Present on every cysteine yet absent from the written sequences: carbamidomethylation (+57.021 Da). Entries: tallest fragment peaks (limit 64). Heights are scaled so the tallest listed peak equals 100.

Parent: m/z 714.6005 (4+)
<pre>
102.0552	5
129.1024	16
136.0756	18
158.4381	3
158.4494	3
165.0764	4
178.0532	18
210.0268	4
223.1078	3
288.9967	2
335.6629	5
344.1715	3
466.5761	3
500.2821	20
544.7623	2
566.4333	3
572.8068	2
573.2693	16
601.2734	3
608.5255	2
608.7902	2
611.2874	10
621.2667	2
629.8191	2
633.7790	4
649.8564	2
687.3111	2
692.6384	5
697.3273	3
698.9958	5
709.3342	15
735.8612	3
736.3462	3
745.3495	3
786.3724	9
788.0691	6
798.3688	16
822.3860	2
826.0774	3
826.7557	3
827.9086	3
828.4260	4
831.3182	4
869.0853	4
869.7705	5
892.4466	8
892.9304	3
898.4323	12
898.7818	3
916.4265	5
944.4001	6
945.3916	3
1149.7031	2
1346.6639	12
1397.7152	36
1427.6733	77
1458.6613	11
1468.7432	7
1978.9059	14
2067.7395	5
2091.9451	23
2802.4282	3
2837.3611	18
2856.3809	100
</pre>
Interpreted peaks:
mz,ion
500.2821,y4+
828.4260,y7+
544.7623,y9++
1397.7152,y12+
466.5761,y12+++
1468.7432,y13+
827.9086,y14++
892.4466,y15++
826.0774,y21+++
869.0853,y22+++
1346.6639,y23++
831.3182,b7+
944.4001,b8+
601.2734,b10++
1458.6613,b12+
129.1024,y1-H2O+
223.1078,a2+
102.0552,imm E
136.0756,imm Y
Proposed sequence: YSEDHAQIKEWAPLVMEGRDPQQK
Match confidence: 99%
Molecular formula: C125H191N35O40S; Theoretical neutral mass: 2854.3708 Da; Cleavages seen: 12 of 23; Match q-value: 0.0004; From protein: Malate:quinone oxidoreductase (mqo, Q8XE45)

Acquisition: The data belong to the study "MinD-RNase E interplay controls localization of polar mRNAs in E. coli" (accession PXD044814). The sample is from Escherichia coli. Sample conditions: strain: chi1488 (minicell-producing); material: minicells (cell poles); extract: anti-GFP pull-down of MS2-GFP-bound RNA, on-bead tryptic digest. The protease used was trypsin. The data come from Q Exactive Plus. Fragments with a clear isotope pattern were recalculated as singly charged ions.